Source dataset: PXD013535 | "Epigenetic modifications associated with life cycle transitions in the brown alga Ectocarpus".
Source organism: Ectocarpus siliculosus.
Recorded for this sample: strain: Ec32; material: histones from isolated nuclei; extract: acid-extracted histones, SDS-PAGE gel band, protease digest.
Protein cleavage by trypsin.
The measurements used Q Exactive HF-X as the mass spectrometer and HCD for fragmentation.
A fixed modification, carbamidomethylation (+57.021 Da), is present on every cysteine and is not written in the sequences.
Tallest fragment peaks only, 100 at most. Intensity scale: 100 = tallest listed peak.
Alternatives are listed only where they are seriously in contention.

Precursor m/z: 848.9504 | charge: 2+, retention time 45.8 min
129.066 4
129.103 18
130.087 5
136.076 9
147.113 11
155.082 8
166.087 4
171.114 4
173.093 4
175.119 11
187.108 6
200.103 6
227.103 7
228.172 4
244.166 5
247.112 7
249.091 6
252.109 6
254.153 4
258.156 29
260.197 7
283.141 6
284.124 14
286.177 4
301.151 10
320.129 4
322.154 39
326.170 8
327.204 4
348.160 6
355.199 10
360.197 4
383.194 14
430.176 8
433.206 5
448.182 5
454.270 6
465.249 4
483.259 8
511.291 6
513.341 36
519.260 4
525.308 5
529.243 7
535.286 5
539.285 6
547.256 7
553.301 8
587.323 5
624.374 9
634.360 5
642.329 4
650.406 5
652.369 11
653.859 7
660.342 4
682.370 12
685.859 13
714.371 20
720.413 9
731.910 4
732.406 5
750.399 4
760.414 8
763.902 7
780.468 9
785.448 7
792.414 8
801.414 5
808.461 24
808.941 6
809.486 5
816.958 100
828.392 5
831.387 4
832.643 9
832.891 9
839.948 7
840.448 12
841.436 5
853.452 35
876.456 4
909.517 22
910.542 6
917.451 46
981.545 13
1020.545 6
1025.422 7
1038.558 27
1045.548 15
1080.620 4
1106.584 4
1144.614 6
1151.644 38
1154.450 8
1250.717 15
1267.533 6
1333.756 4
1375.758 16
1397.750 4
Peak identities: p-CH4SO^2 = 816.958; y8 = 917.451; y2 = 322.154; y8-CH4SO = 853.452; y2-CH4SO = 258.156; y13^2 = 714.371; b14 = 1375.758; y9 = 1045.548; GPE internal = 284.124; VGPE internal = 383.194; y9-CH4SO = 981.545; y12^2 = 685.859; y13-CH4SO^2 = 682.370; p-NH3^2 = 840.448; y1 = 175.119; b7 = 652.369; b8 = 780.468; a7 = 624.374; y15-CH4SO^2 = 760.414; y15^2 = 792.414; PEV internal = 326.170; b6 = 553.301; y12-CH4SO^2 = 653.859; y14^2 = 763.902; p-H2O^2 = 839.948; PAN internal = 283.141; y10 = 1144.614; PEVK internal = 454.270; b7-H2O = 634.360; y14-CH4SO^2 iso1 = 732.406; b6-H2O = 535.286; y14-CH4SO^2 = 731.910; b2 = 171.114; b4 = 327.204; y10-CH4SO = 1080.620; VGP internal = 254.153
Candidate: IGVGPEVKPANVVDM[Oxidation]R [90%]
PTMs: oxidation on M15 | Calculated mass: 1695.8978 Da | Protein match: peptidylprolyl isomerase (Esi_0058_0100, D7G4V1) | Residues: 149-164 | Taxon: Ectocarpus siliculosus | Precursor neutral mass: 1695.886 Da